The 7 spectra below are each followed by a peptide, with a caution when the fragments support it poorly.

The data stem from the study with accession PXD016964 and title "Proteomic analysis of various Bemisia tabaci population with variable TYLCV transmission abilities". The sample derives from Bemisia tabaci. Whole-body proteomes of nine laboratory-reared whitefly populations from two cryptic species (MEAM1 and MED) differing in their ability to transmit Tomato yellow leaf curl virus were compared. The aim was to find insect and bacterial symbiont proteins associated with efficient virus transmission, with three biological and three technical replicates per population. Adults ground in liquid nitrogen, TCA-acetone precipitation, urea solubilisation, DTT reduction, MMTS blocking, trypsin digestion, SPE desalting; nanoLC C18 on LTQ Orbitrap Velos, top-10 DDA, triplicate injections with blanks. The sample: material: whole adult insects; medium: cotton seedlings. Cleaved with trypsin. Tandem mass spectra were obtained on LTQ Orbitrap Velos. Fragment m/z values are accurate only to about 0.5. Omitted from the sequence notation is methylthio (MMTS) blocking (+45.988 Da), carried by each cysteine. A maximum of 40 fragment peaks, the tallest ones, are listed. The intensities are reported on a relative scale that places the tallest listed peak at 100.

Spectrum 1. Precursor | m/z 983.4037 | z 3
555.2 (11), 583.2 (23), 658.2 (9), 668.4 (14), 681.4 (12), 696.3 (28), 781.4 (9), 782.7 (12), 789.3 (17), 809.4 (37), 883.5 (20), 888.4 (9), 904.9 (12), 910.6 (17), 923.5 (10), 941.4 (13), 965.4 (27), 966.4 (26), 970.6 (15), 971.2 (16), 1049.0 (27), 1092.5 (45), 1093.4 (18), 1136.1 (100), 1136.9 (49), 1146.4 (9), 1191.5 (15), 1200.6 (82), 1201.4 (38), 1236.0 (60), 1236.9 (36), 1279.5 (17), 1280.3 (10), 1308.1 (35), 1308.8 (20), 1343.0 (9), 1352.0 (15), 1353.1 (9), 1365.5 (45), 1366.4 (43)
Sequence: SEDGSAESSESDSDSDSKEEVSTEEVPK as its M+2 isotope, confident
Identified fragments: 658.2 = b_7-H2O | 681.4 = y_12²⁺ | 782.7 = y_14²⁺ | 789.3 = y_7 | 883.5 = y_16²⁺ | 888.4 = y_8 | 941.4 = y_17²⁺ | 965.4 = b_19²⁺ | 1049.0 = y_19²⁺ | 1092.5 = y_20²⁺ | 1136.1 = y_21²⁺ | 1146.4 = y_10 | 1191.5 = y_22-H2O²⁺ | 1200.6 = y_22²⁺ | 1236.0 = y_23²⁺ | 1279.5 = y_24²⁺ | 1308.1 = y_25²⁺ | 1343.0 = b_26-H2O²⁺ | 1352.0 = b_26²⁺ | 1365.5 = y_26²⁺

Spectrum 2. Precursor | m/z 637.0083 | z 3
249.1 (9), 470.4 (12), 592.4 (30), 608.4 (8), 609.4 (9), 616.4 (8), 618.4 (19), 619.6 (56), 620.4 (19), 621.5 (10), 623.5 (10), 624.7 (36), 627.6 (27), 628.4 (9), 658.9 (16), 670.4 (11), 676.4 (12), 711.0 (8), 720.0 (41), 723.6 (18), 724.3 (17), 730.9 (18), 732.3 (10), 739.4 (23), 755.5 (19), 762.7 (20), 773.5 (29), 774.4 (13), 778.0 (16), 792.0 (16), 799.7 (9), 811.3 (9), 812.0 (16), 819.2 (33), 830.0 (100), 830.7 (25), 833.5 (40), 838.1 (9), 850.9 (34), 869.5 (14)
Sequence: GLDLASIGQGSGLFGSITSK as its M+1 isotope, probable
Identified fragments: 470.4 = b_5 | 592.4 = y_6 | 619.6 = y_13²⁺ | 658.9 = b_14²⁺ | 670.4 = b_7 | 676.4 = y_14²⁺ | 720.0 = y_15²⁺ | 730.9 = b_16²⁺ | 739.4 = y_7 | 755.5 = y_16²⁺ | 812.0 = y_17²⁺ | 838.1 = b_18²⁺ | 869.5 = y_18²⁺

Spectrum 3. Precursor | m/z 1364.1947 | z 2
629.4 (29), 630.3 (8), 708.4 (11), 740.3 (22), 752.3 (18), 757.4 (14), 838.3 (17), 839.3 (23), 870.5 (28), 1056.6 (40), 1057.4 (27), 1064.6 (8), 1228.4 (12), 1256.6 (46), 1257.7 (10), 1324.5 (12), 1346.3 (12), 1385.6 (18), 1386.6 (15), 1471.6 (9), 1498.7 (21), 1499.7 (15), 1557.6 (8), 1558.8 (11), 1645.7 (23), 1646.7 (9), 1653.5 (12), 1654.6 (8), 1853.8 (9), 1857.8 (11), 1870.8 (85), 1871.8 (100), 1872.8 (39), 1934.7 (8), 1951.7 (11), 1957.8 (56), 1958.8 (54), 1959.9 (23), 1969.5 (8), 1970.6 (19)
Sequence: YGN[Deamidated]TYGLSPQFLESLWIQGPLTNK, possible; else YGNTYGLSPQ[Deamidated]FLESLWIQGPLTNK, unlikely; else YGNTYGLSPQFLESLWIQGPLTNK as its M+1 isotope, unlikely
Identified fragments for the first candidate: 629.4 = y_6 | 630.3 = y_6 isotope | 740.3 = y_7-NH3 | 752.3 = b_7-H2O | 757.4 = y_7 | 839.3 = b_8-H2O | 870.5 = y_8 | 1056.6 = y_9 | 1057.4 = y_9 isotope | 1064.6 = y_19²⁺ or b_10-H2O | 1256.6 = y_11 | 1257.7 = y_11 isotope | 1324.5 = b_12-H2O | 1385.6 = y_12 | 1386.6 = y_12 isotope | 1471.6 = b_13 | 1498.7 = y_13 | 1499.7 = y_13 isotope | 1558.8 = b_14 | 1645.7 = y_14 | 1646.7 = y_14 isotope | 1853.8 = y_16-NH3 | 1857.8 = b_16 | 1870.8 = y_16 | 1871.8 = y_16 isotope | 1957.8 = y_17 | 1958.8 = y_17 isotope

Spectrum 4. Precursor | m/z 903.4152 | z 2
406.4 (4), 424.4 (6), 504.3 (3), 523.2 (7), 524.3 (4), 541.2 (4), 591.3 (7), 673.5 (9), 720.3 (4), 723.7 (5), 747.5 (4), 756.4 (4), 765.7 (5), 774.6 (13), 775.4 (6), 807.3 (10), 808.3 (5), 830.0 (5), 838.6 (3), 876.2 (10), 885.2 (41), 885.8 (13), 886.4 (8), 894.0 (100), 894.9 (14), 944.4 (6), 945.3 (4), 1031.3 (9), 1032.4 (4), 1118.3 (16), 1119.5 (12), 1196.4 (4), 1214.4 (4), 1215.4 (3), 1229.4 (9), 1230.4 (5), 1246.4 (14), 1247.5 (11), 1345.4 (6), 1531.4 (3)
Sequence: EQTTVQSSHSESTQQK as its M+1 isotope, probable; else EQ[Deamidated]TTVQSSHSESTQQK, unlikely
Identified fragments for the first candidate: 504.3 = y_4 | 541.2 = b_5-H2O | 591.3 = y_5 | 673.5 = y_12²⁺ | 720.3 = y_6 | 723.7 = y_13²⁺ | 756.4 = b_7-H2O | 774.6 = y_14²⁺ or b_7 | 807.3 = y_7 | 808.3 = y_7 isotope | 838.6 = y_15²⁺ | 894.0 = parent-H2O²⁺ | 944.4 = y_8 | 945.3 = y_8 isotope | 1031.3 = y_9 | 1032.4 = y_9 isotope | 1118.3 = y_10 | 1119.5 = y_10 isotope | 1196.4 = b_11-H2O | 1214.4 = b_11 | 1215.4 = b_11 isotope | 1229.4 = y_11-NH3 | 1230.4 = y_11-NH3 isotope | 1246.4 = y_11 | 1247.5 = y_11 isotope | 1345.4 = y_12

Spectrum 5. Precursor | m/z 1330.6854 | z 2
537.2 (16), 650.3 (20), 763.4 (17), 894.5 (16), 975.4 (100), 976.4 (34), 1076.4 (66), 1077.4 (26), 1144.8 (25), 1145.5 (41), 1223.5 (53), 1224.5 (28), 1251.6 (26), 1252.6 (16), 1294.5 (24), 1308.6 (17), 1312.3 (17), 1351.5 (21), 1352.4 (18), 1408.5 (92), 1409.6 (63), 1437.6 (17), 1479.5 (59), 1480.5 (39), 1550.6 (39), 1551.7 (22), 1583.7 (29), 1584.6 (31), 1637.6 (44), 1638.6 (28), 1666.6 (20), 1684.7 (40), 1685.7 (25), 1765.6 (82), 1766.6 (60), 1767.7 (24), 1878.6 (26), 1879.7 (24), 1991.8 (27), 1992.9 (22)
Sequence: EIQPSILIGASAAGGAFTPEVLSDMGK as its M+1 isotope, confident
Identified fragments: 537.2 = y_5 or b_5-H2O | 650.3 = y_6 or b_6-H2O | 894.5 = b_8 | 975.4 = y_9 | 976.4 = y_9 isotope | 1076.4 = y_10 | 1077.4 = y_10 isotope | 1145.5 = y_24²⁺ | 1223.5 = y_11 | 1224.5 = y_11 isotope | 1251.6 = b_13 | 1252.6 = b_13 isotope | 1294.5 = y_12 | 1308.6 = b_14 | 1351.5 = y_13 | 1352.4 = y_13 isotope | 1408.5 = y_14 | 1409.6 = y_14 isotope | 1479.5 = y_15 | 1480.5 = y_15 isotope | 1550.6 = y_16 | 1551.7 = y_16 isotope | 1583.7 = b_17 | 1584.6 = b_17 isotope | 1637.6 = y_17 | 1638.6 = y_17 isotope | 1666.6 = b_18-H2O | 1684.7 = b_18 | 1685.7 = b_18 isotope | 1765.6 = y_19 | 1766.6 = y_19 isotope | 1878.6 = y_20 | 1879.7 = y_20 isotope | 1991.8 = y_21

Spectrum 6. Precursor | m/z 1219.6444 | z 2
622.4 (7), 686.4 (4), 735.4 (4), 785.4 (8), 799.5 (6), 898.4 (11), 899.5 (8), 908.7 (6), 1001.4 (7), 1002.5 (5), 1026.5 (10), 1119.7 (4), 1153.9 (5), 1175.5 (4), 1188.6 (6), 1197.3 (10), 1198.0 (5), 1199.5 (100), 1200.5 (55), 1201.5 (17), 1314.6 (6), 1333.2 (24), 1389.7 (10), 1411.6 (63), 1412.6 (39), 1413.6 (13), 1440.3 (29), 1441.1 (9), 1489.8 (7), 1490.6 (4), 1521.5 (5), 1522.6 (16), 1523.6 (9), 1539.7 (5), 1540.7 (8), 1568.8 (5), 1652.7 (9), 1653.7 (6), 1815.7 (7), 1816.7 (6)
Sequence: YVFLVYLQPDPTPIKFDEPR as its M+1 isotope, probable
Identified fragments: 622.4 = b_5 | 785.4 = b_6 | 898.4 = b_7 | 899.5 = b_7 isotope | 1001.4 = y_8 | 1002.5 = y_8 isotope | 1026.5 = b_8 | 1199.5 = y_10 | 1200.5 = y_10 isotope | 1314.6 = y_11 | 1411.6 = y_12 | 1412.6 = y_12 isotope | 1521.5 = y_13-H2O | 1522.6 = y_13-NH3 | 1523.6 = y_13-NH3 isotope | 1539.7 = y_13 | 1652.7 = y_14 | 1653.7 = y_14 isotope | 1815.7 = y_15 | 1816.7 = y_15 isotope

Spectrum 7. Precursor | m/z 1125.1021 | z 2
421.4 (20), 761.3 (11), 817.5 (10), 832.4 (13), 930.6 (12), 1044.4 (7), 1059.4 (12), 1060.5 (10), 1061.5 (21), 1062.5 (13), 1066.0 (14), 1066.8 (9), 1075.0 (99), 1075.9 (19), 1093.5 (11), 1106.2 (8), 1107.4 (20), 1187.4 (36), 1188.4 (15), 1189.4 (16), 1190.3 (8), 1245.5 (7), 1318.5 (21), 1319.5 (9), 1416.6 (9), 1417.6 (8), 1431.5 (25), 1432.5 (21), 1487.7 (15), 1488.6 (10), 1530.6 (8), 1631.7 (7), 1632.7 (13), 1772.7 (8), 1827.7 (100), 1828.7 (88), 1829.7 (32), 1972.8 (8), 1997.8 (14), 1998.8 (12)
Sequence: HLGIPVTVLMGANLAGEVAEEK as its M+1 isotope, confident
Identified fragments: 761.3 = y_7 | 817.5 = b_8 | 832.4 = y_8 | 930.6 = b_9 | 1044.4 = b_10-NH3 | 1059.4 = y_10 | 1061.5 = b_10 | 1062.5 = b_10 isotope | 1187.4 = y_12 | 1188.4 = y_12 isotope | 1189.4 = b_12 | 1190.3 = b_12 isotope | 1318.5 = y_13 | 1319.5 = y_13 isotope | 1416.6 = b_14 | 1417.6 = b_14 isotope | 1431.5 = y_14 | 1432.5 = y_14 isotope | 1487.7 = b_15 | 1488.6 = b_15 isotope | 1530.6 = y_15 | 1631.7 = y_16 | 1772.7 = b_18 | 1827.7 = y_18 | 1828.7 = y_18 isotope | 1972.8 = b_20 | 1997.8 = y_20 | 1998.8 = y_20 isotope